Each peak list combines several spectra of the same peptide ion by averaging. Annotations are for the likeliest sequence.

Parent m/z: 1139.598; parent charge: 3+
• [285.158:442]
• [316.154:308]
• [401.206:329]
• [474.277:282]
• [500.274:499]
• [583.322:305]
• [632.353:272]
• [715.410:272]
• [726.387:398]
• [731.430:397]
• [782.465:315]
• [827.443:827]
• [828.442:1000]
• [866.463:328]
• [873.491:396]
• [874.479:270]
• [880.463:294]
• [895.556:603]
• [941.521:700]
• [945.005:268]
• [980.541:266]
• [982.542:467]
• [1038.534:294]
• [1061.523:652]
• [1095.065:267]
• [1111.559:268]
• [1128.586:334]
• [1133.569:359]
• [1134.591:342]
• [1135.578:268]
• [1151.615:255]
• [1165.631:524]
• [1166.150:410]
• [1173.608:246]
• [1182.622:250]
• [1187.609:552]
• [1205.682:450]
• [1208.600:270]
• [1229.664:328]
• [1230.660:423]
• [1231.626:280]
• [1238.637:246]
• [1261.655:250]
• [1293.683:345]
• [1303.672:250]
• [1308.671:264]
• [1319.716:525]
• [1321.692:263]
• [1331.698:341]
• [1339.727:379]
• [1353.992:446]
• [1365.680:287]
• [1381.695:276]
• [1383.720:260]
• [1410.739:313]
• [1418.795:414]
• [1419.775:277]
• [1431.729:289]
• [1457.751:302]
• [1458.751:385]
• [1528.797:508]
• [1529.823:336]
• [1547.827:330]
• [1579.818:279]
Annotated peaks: 474.277 [y4]; 715.410 [y6]; 873.491 [y8]; 1229.664 [y11]; 1457.751 [y13]; 1528.797 [y14]; 982.542 [b8]; 1293.683 [b11]; 945.005 [b16++]; 980.541 [b17++]; 1111.559 [y20-NH3++]; 1133.569 [precursor-H2O+++]; 1230.660 [y11 M+1]; 1458.751 [y13 M+1]; 1529.823 [y14 M+1]
Ranking:
1. RKVQLDNQPVDFTSFLADLENLSALQAQQK 90%
Molecular formula: C150H242N42O49; Theoretical neutral mass: 3415.7736 Da; Matched intensity: 22%; Protein match: Aerobic respiration control sensor protein ArcB (arcB, P0AEC3); Position in protein: 347-376; Residues whose order the peaks leave open: R1-Q8, P9-D11, F12-L16, D18-L19, E20-L22, S23-A24, L25-Q26, A27-K30

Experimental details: Source species: Escherichia coli. The fragments were produced by HCD.